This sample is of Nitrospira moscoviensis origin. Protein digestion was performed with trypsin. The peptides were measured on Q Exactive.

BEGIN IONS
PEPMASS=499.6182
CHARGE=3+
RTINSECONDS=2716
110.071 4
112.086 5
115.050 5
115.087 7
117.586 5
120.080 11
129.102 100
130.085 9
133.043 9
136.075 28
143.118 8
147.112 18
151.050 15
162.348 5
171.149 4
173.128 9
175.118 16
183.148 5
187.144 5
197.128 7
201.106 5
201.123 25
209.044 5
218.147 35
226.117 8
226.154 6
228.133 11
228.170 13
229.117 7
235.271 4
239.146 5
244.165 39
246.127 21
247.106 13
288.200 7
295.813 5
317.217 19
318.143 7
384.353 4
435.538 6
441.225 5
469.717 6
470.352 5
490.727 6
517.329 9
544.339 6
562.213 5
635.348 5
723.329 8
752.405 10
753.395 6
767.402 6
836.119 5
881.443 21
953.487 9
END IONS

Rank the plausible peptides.
GGLVRPGDEVSIVKA
Confidence: 99%

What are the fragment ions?
112.086 immonium R-17
115.050 b2
201.123 y2-17
218.147 y2
228.133 b3
317.217 y3
441.225 b9(2+)
517.329 y5
752.405 b8
881.443 b9

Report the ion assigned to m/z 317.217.
The ion at m/z 317.217 is y3, corresponding to the last 3 residues (VKA), charge 1+.

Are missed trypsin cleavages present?
The number of missed sites is 1: after K14.

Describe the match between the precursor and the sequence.
The error is -2.0 ppm relative to the theoretical m/z of 499.6192.